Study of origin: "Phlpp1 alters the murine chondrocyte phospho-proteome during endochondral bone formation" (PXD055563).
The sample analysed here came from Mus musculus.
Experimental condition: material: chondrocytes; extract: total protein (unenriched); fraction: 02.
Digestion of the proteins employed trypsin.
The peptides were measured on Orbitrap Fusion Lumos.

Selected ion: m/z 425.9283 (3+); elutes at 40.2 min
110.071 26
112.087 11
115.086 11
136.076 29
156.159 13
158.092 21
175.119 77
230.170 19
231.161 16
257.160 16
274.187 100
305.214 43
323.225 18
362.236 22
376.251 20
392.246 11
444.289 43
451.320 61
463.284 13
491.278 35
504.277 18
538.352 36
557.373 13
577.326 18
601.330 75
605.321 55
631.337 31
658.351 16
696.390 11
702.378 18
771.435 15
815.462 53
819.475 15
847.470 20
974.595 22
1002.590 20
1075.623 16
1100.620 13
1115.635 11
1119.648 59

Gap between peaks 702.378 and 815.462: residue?
The peaks are 113.084 apart, matching leucine or isoleucine (L/I) with residue mass 113.084.

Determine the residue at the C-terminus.
Arginine, i.e. R.

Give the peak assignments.
175.119 -> y1 +R | 274.187 -> y2 +V | 504.277 -> y4 +TE | 601.330 -> y5 +P | 702.378 -> y6 +T | 815.462 -> y7 +L | 231.161 -> b1++ +(tmtpro)-R | 1002.590 -> b6 | 158.092 -> y1-NH3 | 257.160 -> y2-NH3 | 557.373 -> b2-NH3 | 974.595 -> a6 | 112.087 -> imm R-NH3 | 305.214 -> intact tag

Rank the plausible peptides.
(tmtpro)-RLTPTEVR
Estimated probability: 99%
Runners-up: none